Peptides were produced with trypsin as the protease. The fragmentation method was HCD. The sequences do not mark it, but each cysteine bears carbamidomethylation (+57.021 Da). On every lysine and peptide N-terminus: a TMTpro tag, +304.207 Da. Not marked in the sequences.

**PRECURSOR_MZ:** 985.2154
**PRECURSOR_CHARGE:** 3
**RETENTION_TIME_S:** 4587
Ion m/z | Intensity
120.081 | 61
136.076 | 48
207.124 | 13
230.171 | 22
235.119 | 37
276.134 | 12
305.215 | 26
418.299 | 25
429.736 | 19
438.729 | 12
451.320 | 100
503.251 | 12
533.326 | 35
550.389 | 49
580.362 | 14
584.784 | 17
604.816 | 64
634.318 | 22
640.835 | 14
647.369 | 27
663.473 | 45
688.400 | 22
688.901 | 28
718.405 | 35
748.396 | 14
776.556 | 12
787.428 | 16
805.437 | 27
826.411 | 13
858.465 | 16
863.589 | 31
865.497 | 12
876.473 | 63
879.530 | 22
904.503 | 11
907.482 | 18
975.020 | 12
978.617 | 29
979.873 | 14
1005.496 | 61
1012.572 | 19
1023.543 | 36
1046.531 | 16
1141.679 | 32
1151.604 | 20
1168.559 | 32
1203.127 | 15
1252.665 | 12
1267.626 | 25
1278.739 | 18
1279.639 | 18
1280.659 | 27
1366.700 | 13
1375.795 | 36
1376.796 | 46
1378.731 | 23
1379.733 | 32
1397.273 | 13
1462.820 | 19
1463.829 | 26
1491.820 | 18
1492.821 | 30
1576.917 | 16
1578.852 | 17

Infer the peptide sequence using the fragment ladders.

Neutral mass 2952.624 Da (precursor m/z 985.2154, 3+).

In the y series, reading runs from the C-terminus and begins at water plus a proton (19.018):
y1 451.320: +432.302 = K(+304.21)
y2 550.389: +99.069 = V
y3 663.473: +113.084 = L/I
y4 776.556: +113.083 = L/I
y5 863.589: +87.033 = S
y6 978.617: +115.028 = D
y7 1141.679: +163.062 = Y
y8 1278.739: +137.060 = H
y9 1375.795: +97.056 = P
y10 1462.820: +87.025 = S
Step from the final y ion to the whole peptide (MH+): 1490.81 = a gap of unknown composition

b fragments, read from the N-terminus, starting with one proton (1.007):
b1 418.299: +417.292 = L/I with the terminal +304.21
b2 533.326: +115.027 = D
b3 647.369: +114.043 = N
b4 718.405: +71.036 = A
b5 805.437: +87.032 = S
b6 876.473: +71.036 = A
b7 1023.543: +147.070 = F
b8 1151.604: +128.061 = Q
b? 1378.731: +227.127 = maybe A + R, or L/I + N, or Q + V; order not shown
b? 1491.820: +113.089 = L/I
b? 1578.852: +87.032 = S

Reading, N- to C-terminus: LDNASAFQ[227.127 Da]LSPHYDSLLVK (unresolved stretches are given as masses). L stands for leucine or isoleucine, which have the same mass.

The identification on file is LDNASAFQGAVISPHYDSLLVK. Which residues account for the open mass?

Gap 227.127 -> GAV (227.127)
The whole peptide comes to 2952.621 Da, against 2952.624 measured.

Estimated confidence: 99%
What each peak is: 451.320 -> y1; 550.389 -> y2; 663.473 -> y3; 776.556 -> y4; 863.589 -> y5; 978.617 -> y6; 1141.679 -> y7; 1278.739 -> y8; 1375.795 -> y9; 688.400 -> y9++; 1462.820 -> y10; 418.299 -> b1; 533.326 -> b2; 647.369 -> b3; 718.405 -> b4; 805.437 -> b5; 876.473 -> b6; 1023.543 -> b7; 1151.604 -> b8; 1378.731 -> b11; 1491.820 -> b12; 1578.852 -> b13; 787.428 -> b5-H2O; 858.465 -> b6-H2O; 207.124 -> internal-PH-CO; 235.119 -> internal-PH; 276.134 -> internal-FQ; 120.081 -> immonium F; 136.076 -> immonium Y; 305.215 -> cleaved tag; 688.901 -> y9++ iso1; 1376.796 -> y9 iso1; 1379.733 -> b11 iso1; 1463.829 -> y10 iso1; 1492.821 -> b12 iso1